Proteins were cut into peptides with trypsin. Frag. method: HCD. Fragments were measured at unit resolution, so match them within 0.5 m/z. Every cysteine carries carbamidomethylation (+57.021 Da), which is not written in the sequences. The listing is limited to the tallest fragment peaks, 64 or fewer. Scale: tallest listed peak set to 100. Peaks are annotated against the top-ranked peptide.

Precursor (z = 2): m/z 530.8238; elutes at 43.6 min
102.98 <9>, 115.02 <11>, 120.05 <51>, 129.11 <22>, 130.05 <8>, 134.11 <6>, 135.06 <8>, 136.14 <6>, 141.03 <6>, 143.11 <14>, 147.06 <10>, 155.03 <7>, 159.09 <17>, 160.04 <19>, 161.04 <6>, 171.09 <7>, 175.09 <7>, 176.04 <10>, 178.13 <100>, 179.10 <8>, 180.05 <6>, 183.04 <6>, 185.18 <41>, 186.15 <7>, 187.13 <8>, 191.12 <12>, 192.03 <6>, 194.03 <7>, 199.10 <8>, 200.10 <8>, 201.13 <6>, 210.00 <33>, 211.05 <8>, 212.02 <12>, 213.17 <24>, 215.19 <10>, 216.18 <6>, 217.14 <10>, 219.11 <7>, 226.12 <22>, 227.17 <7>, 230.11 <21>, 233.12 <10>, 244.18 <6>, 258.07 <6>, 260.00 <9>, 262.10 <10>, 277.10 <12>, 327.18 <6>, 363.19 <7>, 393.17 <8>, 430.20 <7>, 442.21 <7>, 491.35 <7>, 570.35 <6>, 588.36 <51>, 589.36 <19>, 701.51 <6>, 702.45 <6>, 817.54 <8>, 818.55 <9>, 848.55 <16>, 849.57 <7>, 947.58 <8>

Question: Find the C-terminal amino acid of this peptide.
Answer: K, that is, lysine.

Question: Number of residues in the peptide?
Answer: Residues: 9.

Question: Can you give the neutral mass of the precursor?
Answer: Multiplying (m/z − 1.00728) by 2 gives a neutral mass of 1059.633 Da.

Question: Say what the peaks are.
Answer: y1 +K at 147.06, y2 +D at 262.10, y3 +T at 363.19, y4 +K at 491.35, y5 +P at 588.36, y6 +L at 701.51, y7 +F at 848.55, y8 +V at 947.58, b2 +IV at 213.17, y1-H2O at 129.11, y2-H2O at 244.18, a2 at 185.18, imm F at 120.05, y5 iso1 at 589.36, y7 iso1 at 849.57

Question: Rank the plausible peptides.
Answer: IVFLPKTDK
Match probability: 99%
Lower-ranked matches: none